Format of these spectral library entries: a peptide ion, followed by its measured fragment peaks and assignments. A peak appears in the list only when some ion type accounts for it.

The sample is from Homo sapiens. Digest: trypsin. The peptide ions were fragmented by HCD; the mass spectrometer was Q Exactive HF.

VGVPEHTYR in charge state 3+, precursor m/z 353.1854
102.055 13 immonium E
110.072 482 immonium H
112.087 59 immonium R-NH3
129.102 999 a2+
136.076 75 immonium Y
157.097 252 b2+
158.093 51 y1-NH3+
175.119 281 y1+
197.128 13 VP internal
199.108 419 PE-CO internal
227.103 240 PE internal
239.114 51 HT internal
249.098 58 EH-H2O internal
267.109 47 EH internal
279.643 242 y4-H2O++
288.648 562 y4++
338.182 143 y2+
344.164 137 y5-H2O++
364.161 70 PEH internal
392.690 142 y6-H2O++
401.696 942 y6++
421.222 13 y3-H2O+
439.230 352 y3+
451.232 14 y7++
465.209 14 PEHT internal
558.281 85 y4-H2O+
559.266 46 y4-NH3+
576.289 842 y4+
687.320 61 y5-H2O+
705.332 410 y5+
784.374 21 y6-H2O+
802.385 661 y6+
Assignment confidence: secure

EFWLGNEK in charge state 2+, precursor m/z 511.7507
102.055 46 a1+
120.081 275 immonium F
129.102 100 y1-H2O+
130.087 46 y1-NH3+
143.118 75 LG-CO internal
147.113 105 y1+
159.092 999 immonium W
171.113 45 LG internal
172.072 68 GN internal
244.093 31 NE internal
249.123 365 a2+
258.145 161 y2-H2O+
259.108 49 b2-H2O+
272.176 83 WL-CO internal
276.156 89 y2+
277.118 49 b2+
285.155 36 LGN internal
300.171 27 WL internal
301.114 41 GNE internal
334.154 20 FW internal
365.182 61 y6-NH3++
373.172 39 y3-NH3+
390.198 63 y3+
414.200 39 LGNE internal
429.208 19 y4-H2O+
430.193 55 y4-NH3+
445.187 73 b3-H2O+
447.220 558 y4+
543.278 21 y5-NH3+
560.304 320 y5+
729.359 22 y6-NH3+
746.384 176 y6+
Assignment confidence: secure

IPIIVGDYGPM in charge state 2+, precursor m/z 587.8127
127.087 192 GP-CO internal
136.076 284 immonium Y
150.059 23 y1+
155.082 145 GP internal
183.149 220 a2+
185.166 28 IV-CO internal
211.144 307 b2+
213.160 34 IV internal
227.176 35 II internal
247.111 999 y2+
272.124 25 VGD internal
286.123 25 y3-H2O+
304.133 171 y3+
324.228 411 b3+
409.318 29 a4+
423.296 131 PIIV internal
437.312 117 b4+
536.382 38 b5+
595.344 95 PIIVGD internal
708.430 118 b7+
928.512 47 b9+
Assignment confidence: secure

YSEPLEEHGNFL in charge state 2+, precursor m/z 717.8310
102.055 223 immonium E
110.072 83 immonium H
120.081 468 immonium F
132.102 55 y1+
136.076 999 immonium Y
183.149 52 PL-CO internal
199.072 77 SE-H2O internal
211.144 57 PL internal
217.082 54 SE internal
223.108 383 a2+
233.092 509 b2-H2O+
243.134 72 LE internal
251.103 229 b2+
279.171 69 y2+
309.130 53 HGN internal
362.135 88 b3-H2O+
469.228 43 EPLE internal
528.262 54 y9++
587.295 191 y5+
606.289 91 PLEEH internal
845.385 61 y7+
1055.523 306 y9+
Assignment confidence: secure